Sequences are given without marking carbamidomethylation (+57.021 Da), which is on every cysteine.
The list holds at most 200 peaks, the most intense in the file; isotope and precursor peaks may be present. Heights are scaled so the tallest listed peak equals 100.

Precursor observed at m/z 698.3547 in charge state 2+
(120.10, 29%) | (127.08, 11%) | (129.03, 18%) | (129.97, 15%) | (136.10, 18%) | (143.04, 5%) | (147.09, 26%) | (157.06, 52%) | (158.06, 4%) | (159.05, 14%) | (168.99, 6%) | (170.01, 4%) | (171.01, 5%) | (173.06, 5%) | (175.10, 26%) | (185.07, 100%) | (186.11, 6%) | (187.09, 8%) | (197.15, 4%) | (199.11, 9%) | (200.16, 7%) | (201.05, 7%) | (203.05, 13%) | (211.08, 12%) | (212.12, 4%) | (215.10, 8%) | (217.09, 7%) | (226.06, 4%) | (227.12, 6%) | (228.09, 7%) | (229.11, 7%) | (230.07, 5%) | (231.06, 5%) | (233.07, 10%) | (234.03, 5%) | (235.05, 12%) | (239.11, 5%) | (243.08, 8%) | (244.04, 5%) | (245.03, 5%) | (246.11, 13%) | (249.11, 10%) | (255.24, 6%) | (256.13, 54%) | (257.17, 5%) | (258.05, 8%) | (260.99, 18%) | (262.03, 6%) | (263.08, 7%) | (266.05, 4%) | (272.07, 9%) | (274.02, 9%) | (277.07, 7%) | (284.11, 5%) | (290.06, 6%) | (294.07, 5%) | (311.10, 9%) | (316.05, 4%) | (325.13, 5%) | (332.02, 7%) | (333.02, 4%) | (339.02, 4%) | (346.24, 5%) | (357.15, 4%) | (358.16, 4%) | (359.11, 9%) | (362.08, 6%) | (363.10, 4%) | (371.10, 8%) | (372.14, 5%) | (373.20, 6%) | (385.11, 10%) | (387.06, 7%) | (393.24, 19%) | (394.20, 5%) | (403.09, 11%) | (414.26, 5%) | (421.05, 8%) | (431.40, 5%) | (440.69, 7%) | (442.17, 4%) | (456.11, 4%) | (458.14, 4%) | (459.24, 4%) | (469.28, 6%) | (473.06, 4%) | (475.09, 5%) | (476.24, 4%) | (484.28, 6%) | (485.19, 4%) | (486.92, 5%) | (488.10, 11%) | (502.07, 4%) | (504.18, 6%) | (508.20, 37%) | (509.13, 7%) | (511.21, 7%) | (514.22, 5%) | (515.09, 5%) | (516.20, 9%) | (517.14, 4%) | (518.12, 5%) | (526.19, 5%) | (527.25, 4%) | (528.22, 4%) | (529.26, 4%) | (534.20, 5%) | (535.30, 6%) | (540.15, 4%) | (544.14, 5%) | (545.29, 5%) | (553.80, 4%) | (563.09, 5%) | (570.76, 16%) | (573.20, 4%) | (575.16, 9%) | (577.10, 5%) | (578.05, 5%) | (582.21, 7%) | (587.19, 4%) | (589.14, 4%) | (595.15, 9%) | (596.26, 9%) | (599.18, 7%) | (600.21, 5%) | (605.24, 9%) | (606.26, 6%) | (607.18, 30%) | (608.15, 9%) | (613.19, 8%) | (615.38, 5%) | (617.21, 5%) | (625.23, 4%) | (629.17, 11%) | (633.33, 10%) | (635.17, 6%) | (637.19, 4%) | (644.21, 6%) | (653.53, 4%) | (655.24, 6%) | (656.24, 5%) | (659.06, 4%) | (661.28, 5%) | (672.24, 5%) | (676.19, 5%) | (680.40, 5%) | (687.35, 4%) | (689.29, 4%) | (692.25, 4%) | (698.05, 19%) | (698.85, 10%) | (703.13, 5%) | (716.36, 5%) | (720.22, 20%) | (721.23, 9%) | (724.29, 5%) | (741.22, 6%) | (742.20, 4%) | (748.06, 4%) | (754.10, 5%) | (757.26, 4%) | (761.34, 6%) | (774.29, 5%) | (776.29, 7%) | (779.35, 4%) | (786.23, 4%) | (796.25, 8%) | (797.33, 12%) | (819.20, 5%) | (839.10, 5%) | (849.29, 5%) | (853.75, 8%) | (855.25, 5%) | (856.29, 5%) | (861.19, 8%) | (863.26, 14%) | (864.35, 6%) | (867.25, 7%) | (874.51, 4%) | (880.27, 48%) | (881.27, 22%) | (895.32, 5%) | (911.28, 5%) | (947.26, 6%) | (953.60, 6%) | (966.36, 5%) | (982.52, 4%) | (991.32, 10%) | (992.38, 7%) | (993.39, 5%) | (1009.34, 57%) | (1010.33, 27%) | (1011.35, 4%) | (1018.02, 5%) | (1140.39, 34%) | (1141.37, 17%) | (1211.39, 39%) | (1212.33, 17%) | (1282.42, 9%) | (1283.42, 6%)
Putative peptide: IAAMECLVDFVK, probability 0.99
Modifications: only the fixed ones | Calculated mass: 1394.6938 Da | Bonds covered: 11 of 11 | Protein: Transcription initiation factor TFIID subunit 2 (Taf2, Q24325) | Position in protein: 893-904 | Measured neutral mass: 1394.695 Da | Stretches of unproven order: none
Interpreted peaks: 185.07 -> b2; 1009.34 -> y8; 256.13 -> b3; 157.06 -> a2; 880.27 -> y7; 1211.39 -> y10; 508.20 -> y4; 1140.39 -> y9; 607.18 -> y5; 120.10 -> imm F; 1010.33 -> y8 M+1; 147.09 -> y1; 881.27 -> y7 M+1; 720.22 -> y6; 393.24 -> y3; 129.03 -> y1-H2O; 1141.37 -> y9 M+1; 1212.33 -> y10 M+1; 570.76 -> y9^2+; 863.26 -> y7-NH3; 246.11 -> y2; 488.10 -> a5; 991.32 -> y8-H2O; 1282.42 -> y11; 608.15 -> y5 M+1; 359.11 -> a4; 721.23 -> y6 M+1; 516.20 -> b5; 509.13 -> y4 M+1; 387.06 -> b4; 1283.42 -> y11 M+1; 864.35 -> y7-NH3 M+1; 676.19 -> b6; 394.20 -> y3 M+1

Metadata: Organisms in this study: Drosophila melanogaster and Homo sapiens. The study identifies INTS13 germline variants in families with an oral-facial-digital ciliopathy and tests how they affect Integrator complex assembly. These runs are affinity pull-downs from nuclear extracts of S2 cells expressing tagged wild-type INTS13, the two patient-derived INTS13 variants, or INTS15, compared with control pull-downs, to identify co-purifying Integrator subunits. Sample conditions: strain: S2. Proteins were cut into peptides with trypsin. Which instrument? Orbitrap Fusion. Expect fragment mass errors of up to 0.5 m/z.